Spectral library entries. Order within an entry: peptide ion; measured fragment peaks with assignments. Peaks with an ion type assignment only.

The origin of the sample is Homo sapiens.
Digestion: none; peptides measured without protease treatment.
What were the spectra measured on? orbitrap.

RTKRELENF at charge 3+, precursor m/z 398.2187
84.045 -- 3 = immonium E-H2O
84.081 -- 8 = immonium K-NH3
86.097 -- 14 = immonium L/I
87.056 -- 2 = immonium N
120.081 -- 100 = immonium F
166.086 -- 23 = y1
336.201 -- 3 = b5^2
392.744 -- 5 = b6^2
448.753 -- 4 = b7-NH3^2
505.281 -- 3 = b8-H2O^2
514.286 -- 56 = b8^2
885.529 -- 19 = a7
913.521 -- 46 = b7
1010.537 -- 51 = b8-NH3
Match probability: 95%